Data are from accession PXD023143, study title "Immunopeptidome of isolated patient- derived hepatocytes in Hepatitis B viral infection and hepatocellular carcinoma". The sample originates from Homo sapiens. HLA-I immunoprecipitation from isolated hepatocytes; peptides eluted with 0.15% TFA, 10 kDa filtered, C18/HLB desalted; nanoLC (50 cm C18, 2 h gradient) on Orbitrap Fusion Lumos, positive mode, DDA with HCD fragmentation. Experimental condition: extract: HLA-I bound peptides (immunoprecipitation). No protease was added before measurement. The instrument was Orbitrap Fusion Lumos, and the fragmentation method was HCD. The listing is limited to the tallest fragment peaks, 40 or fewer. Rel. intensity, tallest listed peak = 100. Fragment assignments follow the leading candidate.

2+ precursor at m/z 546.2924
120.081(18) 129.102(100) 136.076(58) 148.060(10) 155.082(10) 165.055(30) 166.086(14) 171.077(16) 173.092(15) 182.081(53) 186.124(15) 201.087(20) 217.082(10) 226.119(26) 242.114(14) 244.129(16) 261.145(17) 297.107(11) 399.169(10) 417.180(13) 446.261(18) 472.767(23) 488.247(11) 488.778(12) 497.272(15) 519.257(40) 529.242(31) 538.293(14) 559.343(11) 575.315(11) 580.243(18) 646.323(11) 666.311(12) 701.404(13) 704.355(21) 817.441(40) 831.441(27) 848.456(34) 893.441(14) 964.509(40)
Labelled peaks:
148.06 y(1) +E
261.15 y(2) +I
446.26 y(4) +GK
559.34 y(5) +L
848.46 y(8) +GTM
488.78 y(9)(2+) +K
244.13 b(2) +DK
646.32 b(6)
831.44 b(8) +GK
472.77 b(9)(2+) +I
226.12 b(2)-H2O
Call: DKGTMLGKIE
Match confidence: 0.99
Elemental formula: C46H82N12O16S; Theoretical neutral mass: 1090.5692 Da; Matched intensity: 23%; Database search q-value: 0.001; Measured neutral mass: 1090.570 Da; Order not shown by the fragments: G3-M5, G7-K8